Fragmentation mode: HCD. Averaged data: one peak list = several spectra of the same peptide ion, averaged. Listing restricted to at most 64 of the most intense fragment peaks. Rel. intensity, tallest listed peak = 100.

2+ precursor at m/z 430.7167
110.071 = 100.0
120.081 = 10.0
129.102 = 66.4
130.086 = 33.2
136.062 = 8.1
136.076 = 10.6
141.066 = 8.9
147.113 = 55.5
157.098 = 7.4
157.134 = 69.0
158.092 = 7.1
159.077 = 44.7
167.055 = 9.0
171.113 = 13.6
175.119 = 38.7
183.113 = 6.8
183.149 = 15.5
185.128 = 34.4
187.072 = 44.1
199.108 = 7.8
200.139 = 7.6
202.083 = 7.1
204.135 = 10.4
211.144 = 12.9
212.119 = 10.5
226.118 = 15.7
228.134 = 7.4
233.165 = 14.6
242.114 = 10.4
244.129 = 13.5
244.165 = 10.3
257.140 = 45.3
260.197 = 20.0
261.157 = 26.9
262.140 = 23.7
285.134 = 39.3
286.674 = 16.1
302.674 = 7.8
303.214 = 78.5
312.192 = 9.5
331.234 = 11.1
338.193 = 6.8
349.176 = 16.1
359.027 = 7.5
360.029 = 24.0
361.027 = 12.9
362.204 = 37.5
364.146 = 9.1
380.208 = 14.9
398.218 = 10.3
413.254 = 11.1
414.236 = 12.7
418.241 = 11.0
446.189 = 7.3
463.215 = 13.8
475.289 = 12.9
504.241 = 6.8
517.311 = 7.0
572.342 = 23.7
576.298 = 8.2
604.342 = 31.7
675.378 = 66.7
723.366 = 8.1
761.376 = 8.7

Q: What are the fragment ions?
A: y1 at 147.113 | y2 at 262.140 | y4 at 463.215 | y5 at 576.298 | y6 at 723.366 | b2 at 285.134 | b3 at 398.218 | y1-H2O at 129.102 | y1-NH3 at 130.086 | y2-H2O at 244.129 | y4-NH3 at 446.189 | b3-H2O at 380.208 | a2 at 257.140 | imm H at 110.071 | imm F at 120.081

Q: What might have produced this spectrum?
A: HFINSDK (0.99)

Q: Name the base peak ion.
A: The annotation at m/z 110.071 is imm H, which stands for the immonium ion of histidine.